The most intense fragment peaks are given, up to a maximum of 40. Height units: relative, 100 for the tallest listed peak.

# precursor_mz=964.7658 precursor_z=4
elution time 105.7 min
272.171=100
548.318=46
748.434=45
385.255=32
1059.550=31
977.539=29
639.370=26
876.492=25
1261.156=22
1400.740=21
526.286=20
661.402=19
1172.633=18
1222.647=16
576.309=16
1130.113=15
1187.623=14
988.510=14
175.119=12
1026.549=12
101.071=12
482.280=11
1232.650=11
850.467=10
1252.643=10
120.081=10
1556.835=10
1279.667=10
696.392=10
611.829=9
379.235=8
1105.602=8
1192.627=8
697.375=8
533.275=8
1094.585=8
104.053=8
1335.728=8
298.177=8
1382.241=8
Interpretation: PLSVELGPGIMGAIFDGIQRPLSDISSQTQSIYIPR (confidence 0.99)
Molecular formula: C172H279N45O53S
Precursor mass error: +2.6 ppm
Source protein: V-type proton ATPase catalytic subunit A (Atp6v1a, P50516)
Protein positions: 85-120
Taxon: Mus musculus
Matched peaks: 175.119 y1; 272.171 y2; 385.255 y3; 548.318 y4; 661.402 y5; 748.434 y6; 876.492 y7; 977.539 y8; 1105.602 y9; 1192.627 y10; 1279.667 y11; 1130.113 y20^2+; 1187.623 y21^2+; 1261.156 y22^2+; 298.177 b3; 526.286 b5; 639.370 b6; 696.392 b7; 850.467 b9; 1094.585 b11; 1222.647 b13; 1335.728 b14; 1026.549 b20^2+; 1232.650 b24^2+; 1252.643 y22-NH3^2+; 379.235 b4-H2O; 101.071 imm Q; 104.053 imm M; 120.081 imm F

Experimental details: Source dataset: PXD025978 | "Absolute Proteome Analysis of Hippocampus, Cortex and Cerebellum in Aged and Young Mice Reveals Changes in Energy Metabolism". Sample organism: Mus musculus. Sample conditions: strain: C57BL/10J; extract: SDS lysate, MED FASP LysC and trypsin digest. Digest: trypsin. MS instrument: Q Exactive HF | fragmentation: HCD.